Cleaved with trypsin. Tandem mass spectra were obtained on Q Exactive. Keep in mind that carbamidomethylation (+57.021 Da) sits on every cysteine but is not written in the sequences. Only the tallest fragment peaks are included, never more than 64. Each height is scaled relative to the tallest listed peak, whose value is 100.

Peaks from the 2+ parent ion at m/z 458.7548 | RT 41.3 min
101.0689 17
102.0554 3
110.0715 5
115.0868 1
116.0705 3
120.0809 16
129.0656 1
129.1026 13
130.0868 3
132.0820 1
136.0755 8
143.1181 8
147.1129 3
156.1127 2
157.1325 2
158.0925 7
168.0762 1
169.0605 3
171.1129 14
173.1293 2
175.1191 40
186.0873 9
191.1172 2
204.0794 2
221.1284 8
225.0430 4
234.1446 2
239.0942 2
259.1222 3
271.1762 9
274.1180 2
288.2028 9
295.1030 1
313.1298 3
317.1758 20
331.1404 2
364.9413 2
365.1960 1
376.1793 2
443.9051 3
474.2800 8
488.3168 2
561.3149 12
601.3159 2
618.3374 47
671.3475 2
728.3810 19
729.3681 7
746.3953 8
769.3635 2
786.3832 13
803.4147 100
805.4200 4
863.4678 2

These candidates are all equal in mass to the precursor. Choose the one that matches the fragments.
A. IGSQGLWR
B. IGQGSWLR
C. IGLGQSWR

The answer is B, IGQGSWLR. Counting the matched b and y ions gives 5 for A, 8 for B and 4 for C.

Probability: 99%
Ion assignments:
| m/z | ion |
|---|---|
| 175.1191 | y1 +R |
| 288.2028 | y2 +L |
| 474.2800 | y3 +W |
| 561.3149 | y4 +S |
| 618.3374 | y5 +G |
| 746.3953 | y6 +Q |
| 803.4147 | y7 +G |
| 171.1129 | b2 +IG |
| 158.0925 | y1-NH3 |
| 601.3159 | y5-NH3 |
| 728.3810 | y6-H2O |
| 729.3681 | y6-NH3 |
| 786.3832 | y7-NH3 |
| 143.1181 | a2 |
| 271.1762 | a3 |
| 186.0873 | GQ internal |
| 274.1180 | SW internal |
| 313.1298 | GSW-H2O internal |
| 331.1404 | GSW internal |